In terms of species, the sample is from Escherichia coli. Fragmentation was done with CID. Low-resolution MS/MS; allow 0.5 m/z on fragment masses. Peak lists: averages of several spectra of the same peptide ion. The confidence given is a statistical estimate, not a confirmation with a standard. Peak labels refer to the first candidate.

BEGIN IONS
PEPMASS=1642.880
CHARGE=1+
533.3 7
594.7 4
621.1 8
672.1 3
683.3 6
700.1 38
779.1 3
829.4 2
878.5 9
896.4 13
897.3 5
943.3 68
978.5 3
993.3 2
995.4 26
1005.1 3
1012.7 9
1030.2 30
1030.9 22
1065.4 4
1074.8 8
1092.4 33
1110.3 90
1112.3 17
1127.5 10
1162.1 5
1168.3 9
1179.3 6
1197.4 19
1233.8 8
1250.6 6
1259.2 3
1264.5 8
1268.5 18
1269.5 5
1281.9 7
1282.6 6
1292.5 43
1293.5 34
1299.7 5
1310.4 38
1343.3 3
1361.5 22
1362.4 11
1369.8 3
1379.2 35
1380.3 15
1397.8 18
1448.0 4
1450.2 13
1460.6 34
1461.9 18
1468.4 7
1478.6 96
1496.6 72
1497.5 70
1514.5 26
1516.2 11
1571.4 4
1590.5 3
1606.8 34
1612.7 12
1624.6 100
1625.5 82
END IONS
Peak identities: b6+ 700.1 | b8+ 896.4 | b8+ isotope 897.3 | y9+ 943.3 | b9+ 995.4 | b10-H2O+ 1092.4 | b10+ 1110.3 | b11+ 1197.4 | y12+ 1268.5 | y12+ isotope 1269.5 | b12-H2O+ 1292.5 | b12-H2O+ isotope 1293.5 | b12+ 1310.4 | b14-H2O+ 1478.6 | b14+ 1496.6 | b14+ isotope 1497.5 | parent-H2O+ 1624.6
First choice: VFQTHSPVVDSISVK (confidence 0.99)
PTMs: none
Calculated mass: 1641.8726 Da
Share of listed intensity explained: 57%
Backbone bonds with an ion: 8 of 14
Order not fixed by the main ion series: V1-Q3, T4-S6, P7-V8, S13-V14